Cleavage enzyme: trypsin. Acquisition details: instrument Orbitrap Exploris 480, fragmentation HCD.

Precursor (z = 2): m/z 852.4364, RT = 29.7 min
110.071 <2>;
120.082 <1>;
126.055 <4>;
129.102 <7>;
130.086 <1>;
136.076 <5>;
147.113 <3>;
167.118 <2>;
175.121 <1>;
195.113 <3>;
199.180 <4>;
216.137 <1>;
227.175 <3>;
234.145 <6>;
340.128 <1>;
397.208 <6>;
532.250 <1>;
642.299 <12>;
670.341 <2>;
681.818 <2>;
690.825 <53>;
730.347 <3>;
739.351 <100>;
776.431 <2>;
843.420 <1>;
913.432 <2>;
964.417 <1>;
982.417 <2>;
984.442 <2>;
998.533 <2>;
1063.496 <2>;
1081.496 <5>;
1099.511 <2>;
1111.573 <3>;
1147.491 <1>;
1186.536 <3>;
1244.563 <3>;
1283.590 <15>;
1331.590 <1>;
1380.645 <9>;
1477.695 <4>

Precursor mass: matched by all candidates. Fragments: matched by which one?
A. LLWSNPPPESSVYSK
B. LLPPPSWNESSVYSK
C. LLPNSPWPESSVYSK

B, sequence LLPPPSWNESSVYSK. In terms of matched b and y ions, the counts are 7 for A, 14 for B and 9 for C.

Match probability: 99%
Assignments:
y1-H2O 129.102
y1-NH3 130.086
immonium Y 136.076
y1 147.113
int. PP-CO 167.118
int. PP 195.113
a2 199.180
y2-H2O 216.137
b2 227.175
y2 234.145
y3 397.208
y11++ 642.299
y6 670.341
y12-H2O++ 681.818
y12++ 690.825
y13-H2O++ 730.347
y13++ 739.351
y8 913.432
y9-H2O 1081.496
y9 1099.511
y10 1186.536
y11 1283.590
y12 1380.645
y13 1477.695